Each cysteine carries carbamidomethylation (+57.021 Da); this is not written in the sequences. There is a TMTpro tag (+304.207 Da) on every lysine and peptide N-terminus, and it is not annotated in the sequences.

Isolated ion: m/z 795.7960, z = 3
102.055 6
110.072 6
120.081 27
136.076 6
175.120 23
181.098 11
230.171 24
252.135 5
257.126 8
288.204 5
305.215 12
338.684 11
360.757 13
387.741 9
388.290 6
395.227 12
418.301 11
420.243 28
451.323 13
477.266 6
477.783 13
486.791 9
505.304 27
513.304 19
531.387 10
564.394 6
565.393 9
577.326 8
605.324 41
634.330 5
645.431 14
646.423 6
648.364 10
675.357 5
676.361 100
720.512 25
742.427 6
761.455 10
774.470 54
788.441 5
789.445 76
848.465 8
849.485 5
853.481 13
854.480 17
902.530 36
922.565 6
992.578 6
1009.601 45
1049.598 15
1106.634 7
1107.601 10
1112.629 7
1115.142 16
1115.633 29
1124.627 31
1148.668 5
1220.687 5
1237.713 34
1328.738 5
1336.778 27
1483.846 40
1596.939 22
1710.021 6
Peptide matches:
  DGQAIIFVIDSSDKLR, probability 99%
Chemical formula: C94[13C]14H179N23[15N]4O32; Precursor mass error: +4.2 ppm; Explained intensity: 65%; Source protein: ADP-ribosylation factor-like protein 6 (Arl6, O88848); Location: 86-101; Measured neutral mass: 2384.366 Da
Peak annotations: 120.081 imm. F | 175.120 y1 | 257.126 internal GQA | 288.204 y2 | 305.215 intact tag | 360.757 y3++ | 420.243 b1 | 477.266 b2 | 505.304 y6++ | 577.326 a3 | 605.324 b3 | 648.364 a4 | 676.361 b4 | 720.512 y3 | 742.427 y10++ | 761.455 a5 | 789.445 b5 | 902.530 b6 | 922.565 y5 | 992.578 y6-NH3 | 1009.601 y6 | 1049.598 b7 | 1107.601 y7-NH3 | 1124.627 y7 | 1148.668 b8 | 1220.687 y8-NH3 | 1237.713 y8 | 1336.778 y9 | 1483.846 y10 | 1596.939 y11 | 1710.021 y12

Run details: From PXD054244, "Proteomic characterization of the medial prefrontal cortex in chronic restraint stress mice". This sample is of Mus musculus origin. Experimental condition: material: medial prefrontal cortex. Protein cleavage by trypsin. Acquisition instrument: Orbitrap Fusion Lumos.